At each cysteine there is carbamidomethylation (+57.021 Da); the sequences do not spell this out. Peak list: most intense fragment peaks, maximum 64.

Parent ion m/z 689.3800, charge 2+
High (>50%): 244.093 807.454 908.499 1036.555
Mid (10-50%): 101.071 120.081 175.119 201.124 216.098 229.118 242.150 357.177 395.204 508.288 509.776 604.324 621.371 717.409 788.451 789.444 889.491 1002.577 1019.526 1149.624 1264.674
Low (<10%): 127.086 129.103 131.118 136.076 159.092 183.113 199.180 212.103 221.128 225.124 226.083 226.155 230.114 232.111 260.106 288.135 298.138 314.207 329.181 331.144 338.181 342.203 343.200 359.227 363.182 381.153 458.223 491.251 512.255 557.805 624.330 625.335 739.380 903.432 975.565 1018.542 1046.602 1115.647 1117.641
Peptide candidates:
* IDIQTWILGYR (confidence 99%)
PTMs: none
Elemental formula: C65H100N16O17
Calculated monoisotopic mass: 1376.7452 Da
Error: +0.2 ppm
Source protein: Acyl-CoA:lysophosphatidylglycerol acyltransferase 1 (LPGAT1, Q92604)
Protein's organism: Homo sapiens
Precursor neutral mass: 1376.745 Da
Fragment ions: {"Imm-Q": 101.071, "Imm-Y": 136.076, "Imm-W": 159.092, "y1": 175.119, "a2": 201.124, "internal-QT-H2O": 212.103, "b2": 229.118, "internal-QT": 230.114, "internal-IQ": 242.150, "internal-TW": 288.135, "a3": 314.207, "y2": 338.181, "b3": 342.203, "internal-IQT": 343.200, "internal-DIQ": 357.177, "y3": 395.204, "internal-DIQT": 458.223, "y4": 508.288, "y8-H2O++": 509.776, "y5": 621.371, "y10-NH3++": 624.330, "b6-H2O": 739.380, "y6": 807.454, "y7": 908.499, "y8-H2O": 1018.542, "y8-NH3": 1019.526, "y8": 1036.555, "y10": 1264.674}

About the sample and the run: The biological material was derived from Homo sapiens. Conditions of this sample: run type: fraction series; strain: Hep3B; material: cells; health: hepatocellular carcinoma; method: Q Exactive, data-dependent LC-MS/MS; fraction: fraction 19. The method of fragmentation was HCD.